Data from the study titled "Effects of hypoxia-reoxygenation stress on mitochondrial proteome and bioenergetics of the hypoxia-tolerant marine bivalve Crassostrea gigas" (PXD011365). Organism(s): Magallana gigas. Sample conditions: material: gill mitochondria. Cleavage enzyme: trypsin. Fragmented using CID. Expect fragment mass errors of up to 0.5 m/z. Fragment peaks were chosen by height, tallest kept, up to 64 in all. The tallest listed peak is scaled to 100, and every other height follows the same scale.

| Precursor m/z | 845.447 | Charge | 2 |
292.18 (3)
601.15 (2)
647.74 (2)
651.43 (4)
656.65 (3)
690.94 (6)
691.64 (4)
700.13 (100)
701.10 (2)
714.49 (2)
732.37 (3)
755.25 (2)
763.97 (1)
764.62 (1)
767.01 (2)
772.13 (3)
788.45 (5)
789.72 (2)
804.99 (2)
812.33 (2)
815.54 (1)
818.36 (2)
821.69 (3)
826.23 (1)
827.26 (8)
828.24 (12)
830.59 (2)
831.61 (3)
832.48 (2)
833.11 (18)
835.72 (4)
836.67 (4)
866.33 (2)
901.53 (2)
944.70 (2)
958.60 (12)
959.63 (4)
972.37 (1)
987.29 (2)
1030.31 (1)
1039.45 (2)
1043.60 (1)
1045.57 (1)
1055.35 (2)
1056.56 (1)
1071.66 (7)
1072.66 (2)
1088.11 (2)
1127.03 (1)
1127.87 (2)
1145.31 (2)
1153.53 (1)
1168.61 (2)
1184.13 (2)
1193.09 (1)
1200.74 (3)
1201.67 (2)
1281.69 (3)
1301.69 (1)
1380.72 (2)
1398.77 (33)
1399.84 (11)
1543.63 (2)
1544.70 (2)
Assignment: YQPTEIGLHELYVK
Estimated probability: 99%
Modifications: none | Elemental formula: C79H120N18O23 | Explained intensity: 62% | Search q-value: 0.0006
Interpreted peaks: b2 292.18, y5 651.43, y12-18^2 690.94, y12^2 700.13, b6 732.37, y6 788.45, y7 901.53, y8 958.60, y8 13C 959.63, y9 1071.66, y9 13C 1072.66, b10 1168.61, y10 1200.74, y10 13C 1201.67, b11 1281.69, y12 1398.77, y12 13C 1399.84